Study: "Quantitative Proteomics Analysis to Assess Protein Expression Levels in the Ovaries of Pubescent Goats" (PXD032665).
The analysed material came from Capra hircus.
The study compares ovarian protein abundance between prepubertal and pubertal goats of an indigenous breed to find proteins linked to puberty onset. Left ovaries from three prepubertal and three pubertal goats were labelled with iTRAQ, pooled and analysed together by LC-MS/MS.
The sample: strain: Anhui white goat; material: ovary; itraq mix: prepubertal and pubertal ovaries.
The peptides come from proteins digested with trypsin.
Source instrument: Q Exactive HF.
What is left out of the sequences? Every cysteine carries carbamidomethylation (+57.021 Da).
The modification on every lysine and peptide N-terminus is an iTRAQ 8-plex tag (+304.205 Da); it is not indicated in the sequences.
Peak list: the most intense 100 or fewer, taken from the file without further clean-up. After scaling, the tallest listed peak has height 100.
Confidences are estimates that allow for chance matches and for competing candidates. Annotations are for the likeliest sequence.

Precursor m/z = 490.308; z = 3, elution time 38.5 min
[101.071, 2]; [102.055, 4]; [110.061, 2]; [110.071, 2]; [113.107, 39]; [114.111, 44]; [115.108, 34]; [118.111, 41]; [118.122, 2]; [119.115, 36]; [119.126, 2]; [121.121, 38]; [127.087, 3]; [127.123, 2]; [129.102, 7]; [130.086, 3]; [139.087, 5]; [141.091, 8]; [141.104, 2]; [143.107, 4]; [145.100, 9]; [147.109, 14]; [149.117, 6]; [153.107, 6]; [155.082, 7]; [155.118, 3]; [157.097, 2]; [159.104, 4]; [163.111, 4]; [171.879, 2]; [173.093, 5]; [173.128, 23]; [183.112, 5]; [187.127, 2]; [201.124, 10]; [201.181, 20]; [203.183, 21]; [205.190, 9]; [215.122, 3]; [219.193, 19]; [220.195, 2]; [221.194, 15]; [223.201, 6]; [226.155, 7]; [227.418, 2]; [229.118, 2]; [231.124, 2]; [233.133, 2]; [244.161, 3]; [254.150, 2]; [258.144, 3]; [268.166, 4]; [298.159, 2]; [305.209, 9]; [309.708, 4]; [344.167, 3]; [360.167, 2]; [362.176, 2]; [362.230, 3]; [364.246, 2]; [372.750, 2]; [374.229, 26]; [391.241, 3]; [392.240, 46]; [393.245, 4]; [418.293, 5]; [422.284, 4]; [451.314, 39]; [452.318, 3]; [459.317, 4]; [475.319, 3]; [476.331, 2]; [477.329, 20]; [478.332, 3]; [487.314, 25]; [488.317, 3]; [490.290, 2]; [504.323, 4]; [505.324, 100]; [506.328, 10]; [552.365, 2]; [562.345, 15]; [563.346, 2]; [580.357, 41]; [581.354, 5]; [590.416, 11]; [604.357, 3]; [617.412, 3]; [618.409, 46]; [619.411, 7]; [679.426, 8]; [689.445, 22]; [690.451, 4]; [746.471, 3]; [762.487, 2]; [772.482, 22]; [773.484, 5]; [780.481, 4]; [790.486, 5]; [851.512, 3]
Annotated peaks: {"451.314": "y1 +K", "580.357": "y2 +E", "679.426": "y3 +V", "780.481": "y4 +T", "851.512": "y5 +A", "392.240": "b1 +S", "505.324": "b2 +L", "618.409": "b3 +I", "689.445": "b4 +A", "790.486": "b5 +T", "562.345": "y2-H2O", "487.314": "b2-H2O", "772.482": "b5-H2O", "364.246": "a1", "477.329": "a2", "590.416": "a3", "173.128": "int TV-CO", "183.112": "int TV-H2O", "201.124": "int TV", "229.118": "int VE", "102.055": "immonium E", "305.209": "whole tag", "113.107": "reporter", "114.111": "reporter", "115.108": "reporter", "118.111": "reporter", "118.122": "reporter", "119.115": "reporter", "121.121": "reporter", "393.245": "b1 iso1", "452.318": "y1 iso1", "478.332": "a2 iso1", "488.317": "b2-H2O iso1", "506.328": "b2 iso1", "563.346": "y2-H2O iso1", "619.411": "b3 iso1", "690.451": "b4 iso1", "773.484": "b5-H2O iso1"}
Assignment: SLIATVEK - 0.99
PTMs: only the fixed ones
Theoretical neutral mass: 1467.9122 Da
Intensity explained: 70%
Cleavages seen: 7 of 7
Source protein: Cullin-4B (CUL4B, A0A452FK65)
Location: 553-560
Protein's organism: Capra hircus
Neutral mass: 1467.902 Da